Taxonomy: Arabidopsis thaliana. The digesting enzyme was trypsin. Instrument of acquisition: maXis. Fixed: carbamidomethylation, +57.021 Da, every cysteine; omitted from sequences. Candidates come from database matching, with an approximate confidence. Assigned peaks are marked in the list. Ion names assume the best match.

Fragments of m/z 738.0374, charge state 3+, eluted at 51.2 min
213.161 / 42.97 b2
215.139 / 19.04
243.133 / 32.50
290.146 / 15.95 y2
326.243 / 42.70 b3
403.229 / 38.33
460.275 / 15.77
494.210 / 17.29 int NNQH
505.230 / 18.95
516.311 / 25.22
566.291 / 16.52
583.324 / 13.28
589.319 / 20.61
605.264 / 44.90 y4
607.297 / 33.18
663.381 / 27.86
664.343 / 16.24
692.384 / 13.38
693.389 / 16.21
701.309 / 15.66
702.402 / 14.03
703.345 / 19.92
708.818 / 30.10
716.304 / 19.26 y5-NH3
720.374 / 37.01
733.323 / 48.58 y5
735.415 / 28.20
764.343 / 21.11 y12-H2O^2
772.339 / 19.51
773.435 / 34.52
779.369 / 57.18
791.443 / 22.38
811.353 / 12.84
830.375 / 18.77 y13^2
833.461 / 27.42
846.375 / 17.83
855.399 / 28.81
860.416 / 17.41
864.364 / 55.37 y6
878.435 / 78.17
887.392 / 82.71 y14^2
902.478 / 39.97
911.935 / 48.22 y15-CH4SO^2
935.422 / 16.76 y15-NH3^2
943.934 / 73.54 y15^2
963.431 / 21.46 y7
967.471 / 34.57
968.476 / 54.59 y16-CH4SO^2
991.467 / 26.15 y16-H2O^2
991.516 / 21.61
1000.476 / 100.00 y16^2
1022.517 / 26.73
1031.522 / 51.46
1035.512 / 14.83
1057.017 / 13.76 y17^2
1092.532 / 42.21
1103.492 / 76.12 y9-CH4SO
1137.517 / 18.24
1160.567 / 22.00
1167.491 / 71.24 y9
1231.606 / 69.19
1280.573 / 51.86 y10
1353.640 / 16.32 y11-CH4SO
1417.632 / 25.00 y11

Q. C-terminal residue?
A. Arginine [R].

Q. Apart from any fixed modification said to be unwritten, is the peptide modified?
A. Yes, the peptide is modified: oxidation on M11.

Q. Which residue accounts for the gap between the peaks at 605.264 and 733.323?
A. The spacing of 128.059 matches glutamine (Q), whose residue mass is 128.059.

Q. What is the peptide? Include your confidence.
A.
1. VLLLNNQHLGM[Oxidation]VMQWEDR - secure, 99%